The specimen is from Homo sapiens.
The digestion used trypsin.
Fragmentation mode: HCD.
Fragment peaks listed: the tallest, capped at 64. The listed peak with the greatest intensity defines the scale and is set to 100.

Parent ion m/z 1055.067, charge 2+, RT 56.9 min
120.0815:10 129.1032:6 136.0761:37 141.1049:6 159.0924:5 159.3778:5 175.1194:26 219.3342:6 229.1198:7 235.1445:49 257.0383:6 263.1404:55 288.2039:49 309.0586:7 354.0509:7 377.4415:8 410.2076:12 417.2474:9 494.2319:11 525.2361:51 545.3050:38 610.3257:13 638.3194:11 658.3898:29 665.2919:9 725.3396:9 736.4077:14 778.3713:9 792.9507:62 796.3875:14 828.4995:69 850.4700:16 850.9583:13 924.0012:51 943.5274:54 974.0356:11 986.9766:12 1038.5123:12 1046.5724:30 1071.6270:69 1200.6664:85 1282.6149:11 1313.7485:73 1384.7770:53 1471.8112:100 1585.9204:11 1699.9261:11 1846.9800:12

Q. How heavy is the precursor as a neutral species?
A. 2108.119 Da, where the mass equals 2 times (m/z − 1.00728).

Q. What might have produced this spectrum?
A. YVFDISALEKDGLLGAELR [99%]

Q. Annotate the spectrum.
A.
m/z 120.0815: imm. F
m/z 136.0761: imm. Y
m/z 175.1194: y1
m/z 229.1198: int(DI)
m/z 235.1445: a2
m/z 263.1404: b2
m/z 288.2039: y2
m/z 410.2076: b3
m/z 417.2474: y3
m/z 525.2361: b4
m/z 545.3050: y5
m/z 610.3257: a5
m/z 638.3194: b5
m/z 658.3898: y6
m/z 736.4077: y14(2+)
m/z 778.3713: b7-18
m/z 792.9507: y15(2+)
m/z 796.3875: b7
m/z 828.4995: y8
m/z 850.4700: y16(2+)
m/z 924.0012: y17(2+)
m/z 943.5274: y9
m/z 1038.5123: b9
m/z 1071.6270: y10
m/z 1200.6664: y11
m/z 1313.7485: y12
m/z 1384.7770: y13
m/z 1471.8112: y14
m/z 1699.9261: y16
m/z 1846.9800: y17